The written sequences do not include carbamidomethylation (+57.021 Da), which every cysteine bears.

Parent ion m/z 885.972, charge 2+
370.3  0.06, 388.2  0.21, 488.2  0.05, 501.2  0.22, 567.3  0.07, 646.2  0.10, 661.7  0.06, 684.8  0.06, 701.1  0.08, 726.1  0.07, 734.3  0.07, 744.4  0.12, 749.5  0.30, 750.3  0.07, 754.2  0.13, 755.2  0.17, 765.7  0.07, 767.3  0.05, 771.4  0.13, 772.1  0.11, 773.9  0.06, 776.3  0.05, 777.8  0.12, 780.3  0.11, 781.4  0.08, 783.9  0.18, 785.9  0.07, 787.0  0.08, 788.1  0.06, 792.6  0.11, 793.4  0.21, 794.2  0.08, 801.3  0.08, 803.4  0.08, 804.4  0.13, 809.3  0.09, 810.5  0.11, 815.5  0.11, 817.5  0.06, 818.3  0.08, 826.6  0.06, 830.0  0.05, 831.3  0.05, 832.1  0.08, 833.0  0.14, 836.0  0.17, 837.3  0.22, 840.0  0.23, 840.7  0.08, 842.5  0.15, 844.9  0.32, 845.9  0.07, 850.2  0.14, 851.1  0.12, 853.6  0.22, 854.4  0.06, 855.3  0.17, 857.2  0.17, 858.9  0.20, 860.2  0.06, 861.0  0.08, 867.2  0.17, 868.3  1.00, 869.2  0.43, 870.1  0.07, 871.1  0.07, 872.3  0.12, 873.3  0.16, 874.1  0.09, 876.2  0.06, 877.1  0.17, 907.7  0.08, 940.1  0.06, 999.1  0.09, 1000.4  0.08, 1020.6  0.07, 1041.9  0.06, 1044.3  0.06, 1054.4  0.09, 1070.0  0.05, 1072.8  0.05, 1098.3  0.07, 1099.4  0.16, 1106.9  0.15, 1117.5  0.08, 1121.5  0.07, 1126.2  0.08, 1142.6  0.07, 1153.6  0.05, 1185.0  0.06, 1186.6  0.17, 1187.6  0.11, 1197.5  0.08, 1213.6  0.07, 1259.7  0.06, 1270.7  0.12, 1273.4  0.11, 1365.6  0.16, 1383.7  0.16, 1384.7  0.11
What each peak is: y4 = 388.2 | y5 = 501.2 | b6-H2O = 567.3 | y7 = 744.4 | y14^2+ = 749.5 | y8-NH3 = 855.3 | y8 = 872.3 | precursor-H2O^2+ = 877.1 | y10 = 1099.4 | y11 = 1186.6 | y11 M+1 = 1187.6 | b12 = 1270.7 | b13-H2O = 1365.6 | b13 = 1383.7 | b13 M+1 = 1384.7
Best hit: VSSPTISNIQGWLPGSK
Match confidence: firm, 99%
Modifications: none
Formula: C79H127N21O25
Calculated mass: 1769.9312 Da
Cleavages seen: 7 of 16
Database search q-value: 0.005
Residues whose order the peaks leave open: V1-S3, P4-I6, N8-I9, G11-W12, P14-K17

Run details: Digested with trypsin. MS2 fragmentation method: CID. The fragment scans are low resolution (about ±0.5 m/z).